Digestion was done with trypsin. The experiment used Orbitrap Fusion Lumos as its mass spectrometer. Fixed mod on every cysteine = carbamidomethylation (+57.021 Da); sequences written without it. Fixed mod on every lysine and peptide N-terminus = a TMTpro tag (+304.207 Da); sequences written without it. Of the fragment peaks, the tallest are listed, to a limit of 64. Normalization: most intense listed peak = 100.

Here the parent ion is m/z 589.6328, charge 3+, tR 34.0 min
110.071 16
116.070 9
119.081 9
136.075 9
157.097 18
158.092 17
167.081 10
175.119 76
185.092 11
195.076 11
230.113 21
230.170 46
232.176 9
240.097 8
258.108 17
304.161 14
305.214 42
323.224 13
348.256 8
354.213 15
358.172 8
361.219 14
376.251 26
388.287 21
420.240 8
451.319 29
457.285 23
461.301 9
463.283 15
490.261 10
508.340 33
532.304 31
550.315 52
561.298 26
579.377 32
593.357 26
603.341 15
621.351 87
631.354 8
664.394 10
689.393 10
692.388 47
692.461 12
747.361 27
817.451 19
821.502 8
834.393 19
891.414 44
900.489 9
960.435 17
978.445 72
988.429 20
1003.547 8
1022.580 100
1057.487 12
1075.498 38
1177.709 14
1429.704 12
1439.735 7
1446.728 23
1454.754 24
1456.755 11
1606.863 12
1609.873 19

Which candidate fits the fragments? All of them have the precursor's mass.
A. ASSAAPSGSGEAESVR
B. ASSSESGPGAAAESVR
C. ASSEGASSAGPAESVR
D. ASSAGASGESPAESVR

Choose A, ASSAAPSGSGEAESVR. Matches among the b and y ions: 14 for A, 7 for B, 7 for C and 8 for D.

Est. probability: 99%
Peak annotations:
175.12 → y1 +R
361.22 → y3 +SV
490.26 → y4 +E
561.30 → y5 +A
747.36 → y7 +GE
834.39 → y8 +S
891.41 → y9 +G
978.45 → y10 +S
1075.50 → y11 +P
376.25 → b1 +A
463.28 → b2 +S
550.32 → b3 +S
621.35 → b4 +A
692.39 → b5 +A
158.09 → y1-NH3
960.44 → y10-H2O
1057.49 → y11-H2O
532.30 → b3-H2O
603.34 → b4-H2O
348.26 → a1
593.36 → a4
664.39 → a5
157.10 → internal PS-CO
167.08 → internal PS-H2O
185.09 → internal PS
230.11 → internal SAA
240.10 → internal GEA-H2O
258.11 → internal GEA
305.21 → intact tag